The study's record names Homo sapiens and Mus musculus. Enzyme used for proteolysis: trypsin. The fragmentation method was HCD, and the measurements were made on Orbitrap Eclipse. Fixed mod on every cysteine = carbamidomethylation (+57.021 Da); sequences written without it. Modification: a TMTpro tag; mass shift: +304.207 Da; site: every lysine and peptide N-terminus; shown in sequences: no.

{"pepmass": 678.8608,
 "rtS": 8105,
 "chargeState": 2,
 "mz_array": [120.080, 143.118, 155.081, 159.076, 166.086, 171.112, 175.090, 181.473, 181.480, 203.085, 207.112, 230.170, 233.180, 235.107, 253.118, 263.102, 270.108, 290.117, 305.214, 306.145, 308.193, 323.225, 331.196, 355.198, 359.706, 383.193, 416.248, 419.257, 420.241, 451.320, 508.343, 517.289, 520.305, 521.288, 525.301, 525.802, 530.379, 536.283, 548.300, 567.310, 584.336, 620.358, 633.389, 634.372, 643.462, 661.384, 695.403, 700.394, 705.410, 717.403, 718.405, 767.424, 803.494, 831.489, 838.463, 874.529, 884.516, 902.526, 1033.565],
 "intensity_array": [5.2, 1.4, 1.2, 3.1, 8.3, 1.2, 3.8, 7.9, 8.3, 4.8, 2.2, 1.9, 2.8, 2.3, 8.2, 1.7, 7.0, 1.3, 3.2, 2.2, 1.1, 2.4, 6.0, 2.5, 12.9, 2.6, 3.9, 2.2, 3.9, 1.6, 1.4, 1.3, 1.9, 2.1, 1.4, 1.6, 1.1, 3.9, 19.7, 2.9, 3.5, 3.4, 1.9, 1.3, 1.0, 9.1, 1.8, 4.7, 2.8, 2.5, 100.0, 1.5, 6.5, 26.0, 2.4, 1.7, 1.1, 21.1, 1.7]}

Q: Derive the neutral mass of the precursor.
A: Applying (m/z − 1.00728) × 2 yields 1355.707 Da.

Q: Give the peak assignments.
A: y1+ +F = 166.086, y2+ +S = 253.118, b2+ +GG = 419.257, b3+ +E = 548.300, b4+ +L = 661.384, b5+ +G = 718.405, b6+ +L = 831.489, b7+ +A = 902.526, b8+ +M = 1033.565, y2-H2O+ = 235.107, y3-H2O+ = 306.145, b5-H2O+ = 700.394, b7-H2O+ = 884.516, a3+ = 520.305, a4+ = 633.389, a6+ = 803.494, a7+ = 874.529, LG-CO internal = 143.118, AS internal = 159.076, LG internal = 171.112, AM-CO internal = 175.090, AM internal = 203.085, MAS internal = 290.117, immonium F = 120.080, intact tag = 305.214

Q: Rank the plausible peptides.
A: GGELGLAMASF (very high)

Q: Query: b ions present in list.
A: b2, b3, b4, b5, b6, b7 and b8.